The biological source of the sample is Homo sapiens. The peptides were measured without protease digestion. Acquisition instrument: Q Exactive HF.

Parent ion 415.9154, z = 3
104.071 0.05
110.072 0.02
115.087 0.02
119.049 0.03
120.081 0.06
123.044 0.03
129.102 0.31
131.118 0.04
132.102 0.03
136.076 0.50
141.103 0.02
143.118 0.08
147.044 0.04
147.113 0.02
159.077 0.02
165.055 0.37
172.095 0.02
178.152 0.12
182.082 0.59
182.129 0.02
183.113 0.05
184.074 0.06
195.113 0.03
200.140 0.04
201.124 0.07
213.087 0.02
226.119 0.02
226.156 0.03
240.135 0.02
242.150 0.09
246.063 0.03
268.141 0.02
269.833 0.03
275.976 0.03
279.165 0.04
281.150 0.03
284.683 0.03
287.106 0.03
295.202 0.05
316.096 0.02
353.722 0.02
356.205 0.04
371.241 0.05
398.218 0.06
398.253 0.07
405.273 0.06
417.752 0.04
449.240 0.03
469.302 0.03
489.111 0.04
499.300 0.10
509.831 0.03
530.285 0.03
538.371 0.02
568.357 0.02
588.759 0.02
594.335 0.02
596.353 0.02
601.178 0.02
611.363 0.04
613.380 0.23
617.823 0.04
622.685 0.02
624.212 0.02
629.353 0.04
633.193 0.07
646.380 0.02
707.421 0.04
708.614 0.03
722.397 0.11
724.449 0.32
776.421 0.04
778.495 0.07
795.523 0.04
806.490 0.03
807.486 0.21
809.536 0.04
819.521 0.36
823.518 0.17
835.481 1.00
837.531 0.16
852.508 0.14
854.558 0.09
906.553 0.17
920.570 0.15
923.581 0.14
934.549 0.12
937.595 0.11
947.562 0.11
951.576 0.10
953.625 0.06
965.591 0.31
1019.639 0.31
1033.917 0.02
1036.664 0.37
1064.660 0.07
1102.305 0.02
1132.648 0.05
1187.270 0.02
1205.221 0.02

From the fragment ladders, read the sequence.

The neutral mass calculated from the precursor m/z 415.9154 and charge 3+ is 1244.724 Da.

y series | from C-terminus | start H2O + H+ (19.018):
y1 182.082: +163.064 = Y
y2 281.150: +99.068 = V
y ion 1132.648: +851.498 = a gap, left open
Final y -> MH+: 113.08 = L/I

b ladder (N-terminus first), start = proton (1.007):
b2 242.150: +241.143 = a gap that fits L/I + Q (order open)
b3 398.253: +156.103 = R
b4 499.300: +101.047 = T
b5 596.353: +97.053 = P
b6 724.449: +128.096 = K
b7 837.531: +113.082 = L/I
b8 965.591: +128.060 = Q
b9 1064.660: +99.069 = V
MH+ less water exceeds the last b ion by 163.06, corresponding to Y

From b 242.150, y 1132.648 and the neutral mass: 128.06 = Q

Matched to IQRTPKIQVY, 1244.724 Da calc. The mass differences alone cannot distinguish L from I.

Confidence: firm
Labelled peaks: 136.076 imm. Y, 182.082 y1, 242.150 b2, 281.150 y2, 353.722 b6-H2O²⁺, 398.253 b3, 499.300 b4, 568.357 a5, 596.353 b5, 707.421 b6-NH3, 724.449 b6, 809.536 a7, 819.521 b7-H2O, 837.531 b7, 937.595 a8, 965.591 b8, 1036.664 a9, 1064.660 b9, 1132.648 y9